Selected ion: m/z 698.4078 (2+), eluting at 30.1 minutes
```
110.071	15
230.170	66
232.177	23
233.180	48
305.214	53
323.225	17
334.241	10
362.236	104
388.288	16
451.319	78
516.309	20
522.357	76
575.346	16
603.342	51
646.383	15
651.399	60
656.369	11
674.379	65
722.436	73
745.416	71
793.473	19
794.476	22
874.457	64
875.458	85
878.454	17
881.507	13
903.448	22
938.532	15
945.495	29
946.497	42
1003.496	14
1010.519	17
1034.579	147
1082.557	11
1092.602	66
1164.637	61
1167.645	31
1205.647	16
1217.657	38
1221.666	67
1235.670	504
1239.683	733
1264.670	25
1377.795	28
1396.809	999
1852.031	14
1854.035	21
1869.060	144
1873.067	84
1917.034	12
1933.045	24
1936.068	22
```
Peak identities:
- 451.319: y1 +K(tmtpro)
- 522.357: y2 +A
- 651.399: y3 +E
- 722.436: y4 +A
- 793.473: y5 +A
- 1034.579: y8 +PGS
- 362.236: b1 +(tmtpro)-G
- 516.309: b3 +PG
- 603.342: b4 +S
- 674.379: b5 +A
- 745.416: b6 +A
- 874.457: b7 +E
- 945.495: b8 +A
- 656.369: b5-H2O
- 334.241: a1
- 575.346: a4
- 646.383: a5
- 305.214: cleaved tag
Candidate: (tmtpro)-GPGSAAEAK(tmtpro), secure, 99%
Modified residues: a TMTpro tag on the N-terminus and a TMTpro tag on K9
Formula: C48[13C]14H104N12[15N]4O19
Calculated monoisotopic mass: 1394.8015 Da
Mass error: -0.3 ppm
Explained intensity: 22%
Bond coverage: 7 of 8
Protein's organism: Rattus norvegicus
Observed mass: 1394.801 Da
Residues whose order the peaks leave open: P2-G3

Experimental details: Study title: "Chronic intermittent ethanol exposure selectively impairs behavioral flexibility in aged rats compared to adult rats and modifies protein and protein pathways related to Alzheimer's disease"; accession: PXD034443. The sample originates from Rattus norvegicus. The sample: material: hippocampus; time: aged (70 weeks old at start); tmt mix: ethanol gavage and water gavage rats; fraction: 23. Enzyme: trypsin. Data were collected on Q Exactive HF.